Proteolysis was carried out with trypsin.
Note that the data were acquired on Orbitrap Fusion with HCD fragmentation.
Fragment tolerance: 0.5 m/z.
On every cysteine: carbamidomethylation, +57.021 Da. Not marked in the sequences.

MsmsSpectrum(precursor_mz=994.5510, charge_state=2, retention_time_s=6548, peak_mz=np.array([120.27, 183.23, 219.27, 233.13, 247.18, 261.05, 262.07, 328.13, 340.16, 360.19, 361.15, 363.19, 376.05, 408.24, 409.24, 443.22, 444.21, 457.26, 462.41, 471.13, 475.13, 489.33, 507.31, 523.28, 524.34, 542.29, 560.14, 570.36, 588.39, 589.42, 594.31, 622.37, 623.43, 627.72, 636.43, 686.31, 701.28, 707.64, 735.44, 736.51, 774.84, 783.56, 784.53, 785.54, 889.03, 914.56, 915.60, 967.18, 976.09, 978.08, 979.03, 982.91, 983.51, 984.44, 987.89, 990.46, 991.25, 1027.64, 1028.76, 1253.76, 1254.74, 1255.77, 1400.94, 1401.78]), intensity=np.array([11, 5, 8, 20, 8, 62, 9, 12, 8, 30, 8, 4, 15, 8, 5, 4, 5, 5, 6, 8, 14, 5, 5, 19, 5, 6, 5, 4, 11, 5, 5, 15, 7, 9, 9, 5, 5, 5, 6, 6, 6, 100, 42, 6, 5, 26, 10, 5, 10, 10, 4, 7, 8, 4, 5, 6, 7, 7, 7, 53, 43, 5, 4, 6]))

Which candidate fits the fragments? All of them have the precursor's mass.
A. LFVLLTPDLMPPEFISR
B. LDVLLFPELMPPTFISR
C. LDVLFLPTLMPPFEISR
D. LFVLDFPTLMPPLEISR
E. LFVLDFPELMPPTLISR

LFVLDFPELMPPTLISR (E). Matched b and y ions: 5 for A, 6 for B, 7 for C, 9 for D and 13 for E.

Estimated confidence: high
Annotated peaks: 589.42 y5, 783.56 y7, 914.56 y8, 1027.64 y9, 1253.76 y11, 627.72 y11++, 1400.94 y12, 261.05 b2, 360.19 b3, 588.39 b5, 735.44 b6, 570.36 b5-H2O, 233.13 a2, 120.27 F immonium, 361.15 b3 M+1, 784.53 y7 M+1, 915.60 y8 M+1, 1254.74 y11 M+1